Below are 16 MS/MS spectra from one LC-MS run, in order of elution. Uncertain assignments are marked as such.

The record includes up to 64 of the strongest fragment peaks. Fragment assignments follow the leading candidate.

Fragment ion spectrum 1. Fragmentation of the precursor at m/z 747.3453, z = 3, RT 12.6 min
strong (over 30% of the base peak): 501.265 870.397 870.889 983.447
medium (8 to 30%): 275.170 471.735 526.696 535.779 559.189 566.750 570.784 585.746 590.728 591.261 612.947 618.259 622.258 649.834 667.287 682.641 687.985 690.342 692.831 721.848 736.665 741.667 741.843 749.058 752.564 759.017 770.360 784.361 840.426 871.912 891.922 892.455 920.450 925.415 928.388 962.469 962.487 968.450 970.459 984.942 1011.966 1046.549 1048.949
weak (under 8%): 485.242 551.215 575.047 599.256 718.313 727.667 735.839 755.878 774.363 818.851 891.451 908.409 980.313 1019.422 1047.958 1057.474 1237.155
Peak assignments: y2 +QK 275.170, y4 +PE 501.265, y7 +PGD 770.360, y11++ 570.784, y16++ 891.922, b13++ 735.839, b14++ +P 784.361, b16++ +GD 870.397, b18++ +PE 983.447, y5-NH3 599.256, p-NH3+++ 741.667
Call: GDREEEVERPVSSPGDPEQK (good)

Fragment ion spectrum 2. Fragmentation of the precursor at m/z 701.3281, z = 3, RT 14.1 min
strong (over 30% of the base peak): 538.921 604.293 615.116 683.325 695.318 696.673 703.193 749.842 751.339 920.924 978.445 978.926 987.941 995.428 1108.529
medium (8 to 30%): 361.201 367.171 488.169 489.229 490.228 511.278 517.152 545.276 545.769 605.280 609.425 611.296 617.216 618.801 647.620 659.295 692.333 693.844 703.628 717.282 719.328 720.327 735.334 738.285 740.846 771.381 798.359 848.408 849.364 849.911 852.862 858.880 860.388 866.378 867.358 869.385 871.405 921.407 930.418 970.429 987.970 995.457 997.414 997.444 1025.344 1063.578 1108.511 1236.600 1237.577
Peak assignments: y5 604.293, y6 +D 719.328, y8 +EF 995.428, y9 +I 1108.511, y12++ +EDK 740.846, y15++ +NHQ 930.418, b6 751.339, b7 +D 866.378, b10 +KIE 1236.600, b10++ 618.801, b11++ +F 692.333, b12++ +D 749.842, b14++ +NE 871.405, b15++ +V 920.924, b16++ +D 978.445, y15-H2O++ 921.407, y16-NH3++ 978.926, b5-NH3 605.280, b6-H2O++ 367.171, b7-NH3 849.364, b8-NH3++ 489.229, b9-H2O++ 545.276, b9-NH3++ 545.769, b11-H2O++ 683.325, b13-NH3++ 798.359, p-H2O+++ 695.318
Call: KNNHQEDKIEFDNEVDK (firm)

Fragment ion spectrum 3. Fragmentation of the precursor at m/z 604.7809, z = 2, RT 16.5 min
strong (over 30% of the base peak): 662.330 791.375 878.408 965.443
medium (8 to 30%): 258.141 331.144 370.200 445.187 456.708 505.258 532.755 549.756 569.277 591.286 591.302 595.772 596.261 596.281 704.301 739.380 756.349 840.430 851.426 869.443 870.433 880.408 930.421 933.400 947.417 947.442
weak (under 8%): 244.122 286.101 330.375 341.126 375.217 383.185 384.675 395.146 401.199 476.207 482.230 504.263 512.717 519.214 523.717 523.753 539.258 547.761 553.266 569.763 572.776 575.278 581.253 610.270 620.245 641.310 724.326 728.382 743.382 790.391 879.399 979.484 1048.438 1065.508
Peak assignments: y3 +LDK 375.217, y4 +E 504.263, y5 +S 591.302, y6 +A 662.330, y7 +E 791.375, y8 +S 878.408, y9 +S 965.443, y10++ +V 532.755, b10 947.442, y10-H2O++ 523.753, p-H2O++ 595.772, p-NH3++ 596.281, ASEL internal 401.199
Call: GSVSSEASELDK (firm)

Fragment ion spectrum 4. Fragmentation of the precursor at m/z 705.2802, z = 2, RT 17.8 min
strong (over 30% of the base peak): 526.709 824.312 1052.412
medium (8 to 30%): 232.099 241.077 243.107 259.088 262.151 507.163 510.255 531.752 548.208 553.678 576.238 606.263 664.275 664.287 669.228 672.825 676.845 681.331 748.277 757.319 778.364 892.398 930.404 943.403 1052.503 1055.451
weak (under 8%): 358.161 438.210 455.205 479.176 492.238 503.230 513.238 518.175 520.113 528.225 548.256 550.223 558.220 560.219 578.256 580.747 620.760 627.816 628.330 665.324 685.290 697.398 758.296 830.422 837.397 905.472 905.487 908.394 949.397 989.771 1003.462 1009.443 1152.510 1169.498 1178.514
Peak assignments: y2 +SR 262.151, y6 664.287, y7 +C(cam) 824.312, y9 +PM 1052.412, y9++ 526.709, y10++ +V 576.238, b2 +EE 259.088, b3 +V 358.161, b4 +P 455.205
Call: EEVPMC(cam)SDAESR (firm)

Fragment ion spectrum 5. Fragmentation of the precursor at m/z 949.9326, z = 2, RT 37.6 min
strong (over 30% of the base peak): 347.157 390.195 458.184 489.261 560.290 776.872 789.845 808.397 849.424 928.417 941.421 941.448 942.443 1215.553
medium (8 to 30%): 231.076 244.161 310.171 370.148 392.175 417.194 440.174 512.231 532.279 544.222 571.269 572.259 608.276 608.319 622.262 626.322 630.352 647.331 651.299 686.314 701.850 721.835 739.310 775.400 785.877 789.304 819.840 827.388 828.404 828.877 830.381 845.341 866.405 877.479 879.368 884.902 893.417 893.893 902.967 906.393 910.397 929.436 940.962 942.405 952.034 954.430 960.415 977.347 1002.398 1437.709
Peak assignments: y3 +NEK 390.195, y4 +V 489.261, y5 +H 626.322, y8 +DEA 941.421, y14++ 828.877, y15++ +E 893.417, b4 458.184, b5 +L 571.269, b7 +NC(cam) 845.341, y5-H2O 608.319, y7-H2O 808.397, y15-NH3++ 884.902, b4-H2O 440.174
Call: (ac)-AESQLNC(cam)LDEAHVNEK (firm)

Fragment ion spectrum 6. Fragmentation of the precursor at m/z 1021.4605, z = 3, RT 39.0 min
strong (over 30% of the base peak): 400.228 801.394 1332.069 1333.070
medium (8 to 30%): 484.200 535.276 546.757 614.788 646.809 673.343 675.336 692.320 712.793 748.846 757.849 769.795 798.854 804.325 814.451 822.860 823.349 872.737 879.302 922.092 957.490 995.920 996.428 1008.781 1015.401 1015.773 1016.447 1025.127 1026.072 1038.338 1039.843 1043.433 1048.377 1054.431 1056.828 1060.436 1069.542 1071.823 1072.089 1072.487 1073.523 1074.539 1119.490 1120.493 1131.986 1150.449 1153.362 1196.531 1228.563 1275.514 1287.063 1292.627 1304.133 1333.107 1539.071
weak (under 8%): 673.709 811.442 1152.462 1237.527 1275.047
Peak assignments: y3 +PQR 400.228, y5 +C(cam)I 673.343, y6 +Q 801.394, y8 +GV 957.490, y23++ 1333.070, b7 811.442, b12++ 692.320, b13++ +M 757.849, b17++ 995.920, b22++ 1275.514, b23++ +I 1332.069, b13-H2O++ 748.846, p-NH3+++ 1015.773, b17++ isotope 996.428
Call: IQRPNTTQEGEEMETDMDGVQC(cam)IPQR (good)

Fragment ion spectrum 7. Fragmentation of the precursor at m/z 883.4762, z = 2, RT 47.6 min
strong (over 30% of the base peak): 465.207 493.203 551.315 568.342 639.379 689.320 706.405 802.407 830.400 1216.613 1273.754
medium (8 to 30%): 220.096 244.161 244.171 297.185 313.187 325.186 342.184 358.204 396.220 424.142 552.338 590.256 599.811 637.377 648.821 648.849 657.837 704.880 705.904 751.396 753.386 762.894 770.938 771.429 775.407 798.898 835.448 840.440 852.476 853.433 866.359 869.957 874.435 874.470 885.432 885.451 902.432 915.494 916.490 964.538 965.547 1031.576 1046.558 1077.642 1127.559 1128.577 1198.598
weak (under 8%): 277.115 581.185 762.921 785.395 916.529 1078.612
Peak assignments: y2 +PK 244.161, y4 +GG 358.204, y6 +IP 568.342, y7 +A 639.379, b7 753.386, b10 +LNM(ox) 1127.559, b11 +A 1198.598, b11++ 599.811, b13++ +IP 704.880, y6-NH3 551.315, p-H2O++ 874.470, IPGG internal 325.186
Call: AFFTSKALNM(ox)AIPGGPK (fair); AFFTSKALNM(ox)APIGGPK (speculative)

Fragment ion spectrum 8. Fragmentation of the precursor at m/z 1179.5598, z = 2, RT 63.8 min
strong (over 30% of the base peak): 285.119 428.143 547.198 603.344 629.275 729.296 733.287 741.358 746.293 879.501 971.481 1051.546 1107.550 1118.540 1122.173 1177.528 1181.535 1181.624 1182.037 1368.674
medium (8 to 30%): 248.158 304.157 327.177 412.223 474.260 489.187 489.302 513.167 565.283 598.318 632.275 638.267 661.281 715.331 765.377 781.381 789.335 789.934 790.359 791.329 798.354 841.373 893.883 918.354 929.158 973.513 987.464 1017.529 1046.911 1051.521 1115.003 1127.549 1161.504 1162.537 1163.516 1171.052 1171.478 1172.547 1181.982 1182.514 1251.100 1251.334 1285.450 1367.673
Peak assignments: y2 +TK 248.158, y4 +LQ 489.302, y5 +N 603.344, y7 +YI 879.501, y9 +GD 1051.546, y12 +STQ 1367.673, b5 547.198, b7 +IM 791.329, b3-H2O 285.119, b11-H2O 1161.504, p-NH3++ 1171.052
Call: NSTEDIMSLSTQGDYINLQTK (good)

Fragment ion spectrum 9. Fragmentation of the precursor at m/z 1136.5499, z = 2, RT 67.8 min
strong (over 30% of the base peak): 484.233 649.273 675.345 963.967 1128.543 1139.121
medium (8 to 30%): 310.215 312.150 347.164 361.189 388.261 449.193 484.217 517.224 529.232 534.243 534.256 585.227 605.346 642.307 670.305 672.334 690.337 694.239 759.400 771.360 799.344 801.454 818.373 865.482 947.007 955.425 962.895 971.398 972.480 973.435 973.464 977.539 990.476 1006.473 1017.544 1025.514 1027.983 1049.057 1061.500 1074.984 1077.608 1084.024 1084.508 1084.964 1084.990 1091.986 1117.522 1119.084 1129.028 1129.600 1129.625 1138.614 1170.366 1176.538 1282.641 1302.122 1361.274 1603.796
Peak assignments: y5 534.256, y6 +D 649.273, y9 +DIL 990.476, b4 484.233, b5 +W 670.305, b6 +E 799.344, b8 +LI 1025.514, b10 +QE 1282.641, y5-NH3 517.224, y9-H2O 972.480, y9-NH3 973.435, a6 771.360
Call: AFQHWELIQEDILDTGNDK (good)

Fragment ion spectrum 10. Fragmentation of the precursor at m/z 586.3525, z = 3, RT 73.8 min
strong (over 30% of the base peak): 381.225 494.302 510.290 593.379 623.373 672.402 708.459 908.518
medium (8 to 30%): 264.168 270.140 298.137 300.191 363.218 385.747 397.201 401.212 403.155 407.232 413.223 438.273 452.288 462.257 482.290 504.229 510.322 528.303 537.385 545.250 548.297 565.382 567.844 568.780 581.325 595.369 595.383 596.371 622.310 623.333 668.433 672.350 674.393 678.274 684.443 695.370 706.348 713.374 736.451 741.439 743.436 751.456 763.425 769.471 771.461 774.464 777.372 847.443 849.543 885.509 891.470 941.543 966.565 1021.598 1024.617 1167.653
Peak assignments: y4 510.290, y5 +L 623.373, y6 +I 736.451, b9 1021.598, b10++ +I 567.844, y13-H2O++ 743.436
Call: RPLESKPVNILVYTK (tentative)

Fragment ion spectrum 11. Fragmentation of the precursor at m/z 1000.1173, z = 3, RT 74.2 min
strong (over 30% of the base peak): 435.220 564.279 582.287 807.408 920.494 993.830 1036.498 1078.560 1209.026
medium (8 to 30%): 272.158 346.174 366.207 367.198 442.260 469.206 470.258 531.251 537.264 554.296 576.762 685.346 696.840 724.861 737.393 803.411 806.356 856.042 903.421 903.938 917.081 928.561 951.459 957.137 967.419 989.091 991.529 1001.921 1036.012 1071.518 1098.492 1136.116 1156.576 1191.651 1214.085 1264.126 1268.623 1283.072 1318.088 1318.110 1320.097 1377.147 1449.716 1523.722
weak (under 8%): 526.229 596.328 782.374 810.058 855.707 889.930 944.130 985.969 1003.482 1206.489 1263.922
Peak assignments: y15++ 967.419, y19++ 1209.026, y21++ +AF 1318.088, b4 435.220, b5 +F 582.287, b18++ 1098.492, y8-H2O++ 526.229, y9-H2O++ 576.762, b3-H2O 346.174, b5-H2O 564.279, b13-H2O++ 782.374, a5 554.296, SIA internal 272.158
Call: YSIAFPLLC(cam)THFMSC(cam)THELC(cam)PEER (tentative)
Looks chimeric with: VADALTNAVAHVDDMPNALSALSDLHAHK/3 at m/z 999.50, with b5 470.258, y7 807.408, y8 920.494, y9 991.529, y10 1078.560, y11 1191.651, b15 1523.722

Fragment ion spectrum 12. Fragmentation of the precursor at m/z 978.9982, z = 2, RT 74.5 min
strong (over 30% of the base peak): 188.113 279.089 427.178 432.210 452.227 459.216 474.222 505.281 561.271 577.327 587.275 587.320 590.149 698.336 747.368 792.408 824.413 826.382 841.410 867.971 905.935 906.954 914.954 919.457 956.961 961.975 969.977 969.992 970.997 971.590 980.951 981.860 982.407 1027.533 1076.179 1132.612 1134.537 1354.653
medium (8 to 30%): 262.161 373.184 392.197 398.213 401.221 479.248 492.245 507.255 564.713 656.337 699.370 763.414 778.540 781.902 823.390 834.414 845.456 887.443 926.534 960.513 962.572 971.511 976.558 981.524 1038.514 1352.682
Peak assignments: y6 826.382, y8 +LV 1038.514, y10 +WQ 1352.682, y13++ +DTL 841.410, y14++ +F 914.954, b4 492.245, b7 +LWQ 919.457, b11++ 699.370, b13++ +YS 824.413, b14++ +Y 905.935, b3-H2O 373.184, b5-H2O 587.320, p-H2O++ 969.992, TLW internal 401.221
Call: KFDTLWQLVEHYSYK (firm)

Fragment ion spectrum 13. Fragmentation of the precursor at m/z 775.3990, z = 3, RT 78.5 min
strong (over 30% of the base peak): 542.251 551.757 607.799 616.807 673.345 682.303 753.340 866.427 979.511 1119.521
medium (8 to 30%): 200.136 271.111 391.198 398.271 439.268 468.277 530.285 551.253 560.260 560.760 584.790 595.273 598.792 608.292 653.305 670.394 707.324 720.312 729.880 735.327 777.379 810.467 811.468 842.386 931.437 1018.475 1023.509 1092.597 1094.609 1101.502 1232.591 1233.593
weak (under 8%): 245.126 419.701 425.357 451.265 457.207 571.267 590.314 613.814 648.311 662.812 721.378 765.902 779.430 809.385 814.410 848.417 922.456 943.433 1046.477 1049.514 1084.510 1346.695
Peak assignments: y5 595.273, y6 +S 682.303, y7 +A 753.340, y8 +L 866.427, y9 +L 979.511, y10 +I 1092.597, b9 931.437, b10 +S 1018.475, b11 +T 1119.521, b11++ 560.260, b12 +I 1232.591, b12++ 616.807, b13++ +I 673.345, b14++ +L 729.880, y7-H2O 735.327, y8-H2O 848.417, b8-H2O 842.386, b11-H2O 1101.502, b11-H2O++ 551.253, b11-NH3++ 551.757, b12-H2O++ 607.799, b12-NH3++ 608.292, b14-NH3++ 721.378, b11++ isotope 560.760, b12 isotope 1233.593
Call: ASELDKDTASTIILLASSEMTK (good)

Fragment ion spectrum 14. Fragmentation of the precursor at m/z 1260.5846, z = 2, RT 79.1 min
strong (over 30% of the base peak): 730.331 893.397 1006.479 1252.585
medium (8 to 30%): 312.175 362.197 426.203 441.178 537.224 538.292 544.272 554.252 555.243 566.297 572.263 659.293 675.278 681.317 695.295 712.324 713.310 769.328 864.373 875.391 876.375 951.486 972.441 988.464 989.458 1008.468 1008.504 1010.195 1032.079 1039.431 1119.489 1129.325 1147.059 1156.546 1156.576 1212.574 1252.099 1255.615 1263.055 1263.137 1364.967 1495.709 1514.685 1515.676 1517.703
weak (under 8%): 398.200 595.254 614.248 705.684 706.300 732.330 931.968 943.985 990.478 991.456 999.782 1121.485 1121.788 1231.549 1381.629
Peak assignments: y4 362.197, y7 +DYE 769.328, y10 +IWY 1231.549, y13 +PDA 1514.685, b6 572.263, b7 +S 659.293, b8 +A 730.331, b9 +Y 893.397, b10 +I 1006.479, b6-H2O 554.252, b6-NH3 555.243, b8-H2O 712.324, b8-NH3 713.310, b9-H2O 875.391, b9-NH3 876.375, b10-H2O 988.464, b10-NH3 989.458, a6 544.272, y13 isotope 1515.676
Call: QGADTVSAYIPDAIWYDYESGAK (good)
Looks chimeric with: VHTVEDYQAIVDAEWNILYDK/2 at m/z 1261.11, with b6 681.317, y7 951.486, b8 972.441, b11 1255.615

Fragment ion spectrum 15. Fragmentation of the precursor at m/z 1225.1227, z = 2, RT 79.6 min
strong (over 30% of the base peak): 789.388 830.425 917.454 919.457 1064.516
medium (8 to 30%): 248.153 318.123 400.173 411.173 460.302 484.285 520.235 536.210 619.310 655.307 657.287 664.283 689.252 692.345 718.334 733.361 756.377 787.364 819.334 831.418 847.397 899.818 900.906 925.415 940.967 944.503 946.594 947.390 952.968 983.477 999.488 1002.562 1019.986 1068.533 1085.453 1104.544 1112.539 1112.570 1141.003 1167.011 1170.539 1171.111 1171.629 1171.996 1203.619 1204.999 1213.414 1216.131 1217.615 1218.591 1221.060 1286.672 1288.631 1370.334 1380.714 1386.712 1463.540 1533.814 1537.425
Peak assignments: y6 733.361, y7 +P 830.425, y8 +S 917.454, y9 +F 1064.516, y18++ 983.477, b4 484.285, b12 1286.672, y12-H2O 1386.712, p-H2O++ 1216.131
Call: IIWASGC(cam)GSLQLVFSPNEEITK (good)

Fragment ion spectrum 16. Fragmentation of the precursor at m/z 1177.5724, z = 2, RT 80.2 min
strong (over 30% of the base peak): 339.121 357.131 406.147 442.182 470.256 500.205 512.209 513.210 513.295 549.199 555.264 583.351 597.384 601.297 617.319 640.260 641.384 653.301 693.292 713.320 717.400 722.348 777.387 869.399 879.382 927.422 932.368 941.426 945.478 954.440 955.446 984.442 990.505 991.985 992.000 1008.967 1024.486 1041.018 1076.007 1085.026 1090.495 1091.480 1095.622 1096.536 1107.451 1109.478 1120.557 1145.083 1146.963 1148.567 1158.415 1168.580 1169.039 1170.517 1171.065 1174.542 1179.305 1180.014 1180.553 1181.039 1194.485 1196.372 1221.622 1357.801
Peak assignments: y6 617.319, y17++ 990.505, y18++ +T 1041.018, b5 512.209, b6 +Q 640.260, b9 +TSL 941.426, b15++ 869.399, b19++ 1076.007, b4-H2O 357.131, p-H2O++ 1168.580, p-NH3++ 1169.039
Call: DGTTHQTSLELFMYLNEVAGK (good)

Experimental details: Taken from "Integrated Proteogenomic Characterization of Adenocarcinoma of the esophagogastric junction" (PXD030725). Biological source: Homo sapiens. Sample conditions: material: esophagogastric junction tissue. Enzymatic digestion was performed using trypsin. Spectra from autoflex.